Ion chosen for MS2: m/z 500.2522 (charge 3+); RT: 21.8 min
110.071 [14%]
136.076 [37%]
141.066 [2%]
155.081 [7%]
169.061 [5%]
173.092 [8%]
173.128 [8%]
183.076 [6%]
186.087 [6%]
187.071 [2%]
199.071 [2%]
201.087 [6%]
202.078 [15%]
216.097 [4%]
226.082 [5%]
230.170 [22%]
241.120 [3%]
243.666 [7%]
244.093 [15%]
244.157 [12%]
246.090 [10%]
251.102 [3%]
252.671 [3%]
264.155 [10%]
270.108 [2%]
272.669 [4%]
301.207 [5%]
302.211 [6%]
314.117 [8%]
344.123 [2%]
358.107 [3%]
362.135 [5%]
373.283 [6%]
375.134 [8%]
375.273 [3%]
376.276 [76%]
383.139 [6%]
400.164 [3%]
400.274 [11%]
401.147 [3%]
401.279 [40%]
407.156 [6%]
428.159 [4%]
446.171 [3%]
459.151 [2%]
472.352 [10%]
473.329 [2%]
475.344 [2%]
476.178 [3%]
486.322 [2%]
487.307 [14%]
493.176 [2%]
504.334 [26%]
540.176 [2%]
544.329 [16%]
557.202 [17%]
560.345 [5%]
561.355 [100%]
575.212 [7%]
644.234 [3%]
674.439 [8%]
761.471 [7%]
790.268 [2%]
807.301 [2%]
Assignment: EAMNEYSIGQK[TMT6plex]
How sure: confident
Monoisotopic mass: 1497.7336 Da | Precursor mass error: +0.8 ppm | Intensity explained: 69% | Stretches of unproven order: E1-A2, M3-N4
Ions assigned:
| m/z | ion |
|---|---|
| 136.08 | imm(Y) |
| 173.09 | a2 |
| 183.08 | b2-18 |
| 186.09 | internal-GQ |
| 201.09 | b2 |
| 216.10 | internal-NE-28 |
| 226.08 | internal-NE-18 |
| 230.17 | whole tag |
| 244.09 | internal-NE |
| 244.16 | y2-17^2 |
| 246.09 | internal-MN |
| 251.10 | internal-YS |
| 252.67 | y2^2 |
| 272.67 | y3-17^2 |
| 314.12 | b3-18 |
| 375.13 | internal-MNE |
| 376.28 | y1 |
| 407.16 | internal-NEY |
| 428.16 | b4-18 |
| 446.17 | b4 |
| 486.32 | y2-18 |
| 487.31 | y2-17 |
| 504.33 | y2 |
| 544.33 | y3-17 |
| 557.20 | b5-18 |
| 561.36 | y3 |
| 575.21 | b5 |
| 674.44 | y4 |
| 761.47 | y5 |
| 807.30 | b7-18 |

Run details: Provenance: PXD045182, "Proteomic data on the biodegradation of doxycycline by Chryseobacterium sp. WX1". Sampled organism(s): Chryseobacterium sp. P567. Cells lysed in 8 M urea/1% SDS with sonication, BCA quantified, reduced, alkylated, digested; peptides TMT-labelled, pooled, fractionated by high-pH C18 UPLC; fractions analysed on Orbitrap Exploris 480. Recorded for this sample: strain: WX1; material: cells; time: 24 h; medium: doxycycline degradation medium. Proteins were proteolysed with trypsin. MS instrument: Orbitrap Exploris 480 | fragmentation: HCD.